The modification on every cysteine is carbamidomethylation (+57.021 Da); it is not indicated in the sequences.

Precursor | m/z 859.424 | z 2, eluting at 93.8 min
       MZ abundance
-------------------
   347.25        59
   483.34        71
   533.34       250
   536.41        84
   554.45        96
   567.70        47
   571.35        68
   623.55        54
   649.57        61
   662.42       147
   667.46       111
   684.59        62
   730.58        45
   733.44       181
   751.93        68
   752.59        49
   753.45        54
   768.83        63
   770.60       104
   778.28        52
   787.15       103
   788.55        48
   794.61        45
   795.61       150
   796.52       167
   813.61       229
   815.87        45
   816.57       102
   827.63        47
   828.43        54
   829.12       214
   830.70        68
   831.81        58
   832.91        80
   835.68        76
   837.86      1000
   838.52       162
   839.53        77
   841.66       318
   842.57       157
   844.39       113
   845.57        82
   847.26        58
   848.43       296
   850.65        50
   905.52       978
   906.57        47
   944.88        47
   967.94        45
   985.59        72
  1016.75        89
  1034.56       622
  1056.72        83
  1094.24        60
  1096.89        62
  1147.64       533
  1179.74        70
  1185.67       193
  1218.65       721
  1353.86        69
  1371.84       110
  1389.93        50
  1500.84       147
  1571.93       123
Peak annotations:
y3 +EAK: 347.25
y4 +W: 533.34
y5 +E: 662.42
y6 +A: 733.44
y7 +D: 848.43
y8 +G: 905.52
y9 +E: 1034.56
y10 +L: 1147.64
y11 +A: 1218.65
y13^2 +LK(carb): 751.93
b6: 571.35
b7 +L: 684.59
b8 +E: 813.61
b10 +GD: 985.59
b11 +A: 1056.72
b12 +E: 1185.67
b13 +W: 1371.84
b14 +E: 1500.84
b15 +A: 1571.93
b5-17: 483.34
b6-17: 554.45
b7-17: 667.46
b8-18: 795.61
b8-17: 796.52
b13-18: 1353.86
parent-18^2: 850.65
y8 isotope: 906.57
Proposed sequence: GSALK(carb)ALEGDAEWEAK [90%]
Chemical formula: C74H116N20O27
Calculated monoisotopic mass: 1716.8319 Da
Intensity explained: 59%
Bonds covered: 12 of 15
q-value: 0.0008
Protein: Elongation factor Tu (tuf, P33166)
Location: 174-189
Neutral mass: 1716.833 Da
Order not fixed by the main ion series: G1-A3, L4-K5

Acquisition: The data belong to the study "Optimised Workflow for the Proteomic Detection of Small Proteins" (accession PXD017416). In terms of species, the sample is from Bacillus subtilis subsp. subtilis str. 168. Sample details: strain: 168 trp+; material: cells; extract: Lys-C digest; method: LTQ Orbitrap Elite, CID. Fragment ions were generated by CID. Low-resolution MS/MS; allow 0.5 m/z on fragment masses.